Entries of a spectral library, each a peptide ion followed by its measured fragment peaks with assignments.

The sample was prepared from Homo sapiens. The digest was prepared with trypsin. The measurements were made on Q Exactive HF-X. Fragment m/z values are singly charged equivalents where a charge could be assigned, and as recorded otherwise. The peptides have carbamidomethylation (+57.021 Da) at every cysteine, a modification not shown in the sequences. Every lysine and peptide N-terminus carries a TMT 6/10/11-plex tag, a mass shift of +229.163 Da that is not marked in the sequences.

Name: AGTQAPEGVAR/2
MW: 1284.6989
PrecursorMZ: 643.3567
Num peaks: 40
112.087 2 immonium R-NH3
158.092 3 y1-NH3
175.119 16 y1
186.153 2
227.103 2
229.130 4 y2-NH3
230.170 16 whole tag
246.156 2 y2
284.124 5 PEG internal
301.207 5 b1
345.198 2
358.229 3 b2
402.246 10 y4
415.250 2
459.277 3 b3
480.257 2
497.283 9
559.339 2 a4
587.336 9 b4
611.314 4 y6-NH3
628.341 4 y6
630.378 3 a5
634.353 4 precursor-H2O 2+
658.373 14 b5
660.334 2
699.380 3 y7
761.382 3
789.377 6
827.441 2 y8
884.469 3 b7
941.490 8 b8
985.507 6 y10
1040.561 2 b9
1056.549 4
1086.601 3
1113.570 2
1127.580 5
1130.594 30
1241.717 5
1285.711 100 precursor
Confidence in the match: 99%

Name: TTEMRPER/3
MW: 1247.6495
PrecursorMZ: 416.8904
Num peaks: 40
102.055 10 immonium E
104.053 17 immonium M
110.071 7
112.087 19 immonium R-NH3
115.087 13
116.071 6
136.076 8
158.092 9 y1-NH3
175.119 76 y1
201.111 7 y3 2+
214.294 5
227.103 7 PE internal
230.170 29 whole tag
271.122 15
288.148 6 MR internal
304.162 5 y2
331.217 11 b1
383.204 7 y3-H2O
384.188 13 y3-NH3
388.239 8
401.214 71 y3
414.245 19
432.266 23 b2
514.243 6 EMRP internal
533.314 18 a3
540.289 18 y4-NH3
547.279 7
561.309 43 b3
671.329 18 y5-NH3
688.356 97 y5
709.377 6
848.450 9 b5
901.419 7 y7-NH3
918.446 9 y7
1019.494 8
1046.552 12
1049.595 7
1091.532 34
1094.538 16
1248.657 100 precursor
Confidence in the match: 99%

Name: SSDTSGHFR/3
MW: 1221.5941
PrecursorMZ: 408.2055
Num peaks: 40
101.071 13
102.055 14
110.071 71 immonium H
112.087 16 immonium R-NH3
120.081 45 immonium F
136.076 17
158.093 17 y1-NH3
175.119 100 y1
193.640 14
195.088 16 GH internal
213.852 18
230.127 27 y3 2+
230.171 43 whole tag
231.650 18
248.181 11
255.146 12
272.172 92
304.162 28
322.188 37 y2
369.245 15
386.224 11 b2-H2O
404.235 24 b2
459.247 14 y3
490.226 15
499.267 13
516.269 48 y4
519.262 83 b3
532.309 30
577.258 27
603.301 31 y5
656.311 15
674.317 20
891.491 19
919.484 17
1066.528 16
1128.635 13
1222.639 76
1243.719 13
1286.760 32
1358.748 40
Confidence in the match: 99%

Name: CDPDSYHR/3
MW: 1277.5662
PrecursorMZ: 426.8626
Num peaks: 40
102.055 10
104.016 10
105.000 7
110.071 100 immonium H
112.087 7 immonium R-NH3
132.011 25
136.076 10 immonium Y
157.125 14
158.092 10 y1-NH3
172.043 9
175.119 50 y1
199.053 7
217.064 11
221.103 9
223.155 7
227.048 8
230.170 99 whole tag
249.098 12
251.148 9
286.151 9
303.177 9
312.178 13 y2
313.243 7
330.270 9
378.140 14
390.201 11 b1
396.151 7
487.308 11
505.227 55 b2
562.272 18 y4
564.255 50
588.355 10
616.350 12
677.339 41
753.408 9
807.443 15
814.398 26
865.482 7
1060.603 9
1215.721 17
Confidence in the match: 99%